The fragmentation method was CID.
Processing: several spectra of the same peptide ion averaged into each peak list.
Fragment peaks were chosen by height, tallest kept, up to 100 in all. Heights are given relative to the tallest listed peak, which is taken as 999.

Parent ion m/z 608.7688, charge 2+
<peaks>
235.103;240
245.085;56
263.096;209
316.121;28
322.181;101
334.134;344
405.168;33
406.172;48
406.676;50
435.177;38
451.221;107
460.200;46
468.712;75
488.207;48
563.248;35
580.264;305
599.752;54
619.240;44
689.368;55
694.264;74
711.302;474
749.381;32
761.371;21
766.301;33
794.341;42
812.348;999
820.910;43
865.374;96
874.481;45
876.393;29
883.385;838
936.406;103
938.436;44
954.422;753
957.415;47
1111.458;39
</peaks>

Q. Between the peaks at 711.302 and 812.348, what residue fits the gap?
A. They sit 101.046 apart, and that matches threonine (T) (residue mass 101.048).

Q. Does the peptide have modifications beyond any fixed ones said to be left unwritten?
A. No modification to report.

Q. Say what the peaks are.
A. 812.348 y6+, 883.385 y7+, 954.422 y8+, 711.302 y5+, 334.134 b3+, 580.264 y4+, 235.103 a2+, 263.096 b2+, 451.221 y3+, 936.406 y8-H2O+, 322.181 y2+, 865.374 y7-H2O+, 468.712 y8-H2O++, 694.264 y5-NH3+, 245.085 b2-H2O+, 599.752 precursor-H2O++, 406.676 y6++, 488.207 b5-H2O+, 619.240 b6-H2O+, 794.341 y6-H2O+, 405.168 b4+, 766.301 b7+, 316.121 b3-H2O+

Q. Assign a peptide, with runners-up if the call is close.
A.
  DFAATMEEFR, 99%

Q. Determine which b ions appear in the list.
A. b2, b3, b4 and b7.

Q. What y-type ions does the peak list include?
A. y2, y3, y4, y5, y6, y7 and y8.

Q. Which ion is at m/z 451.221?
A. Identity of m/z 451.221: y3+ - the last 3 residues (EFR), charge 1+.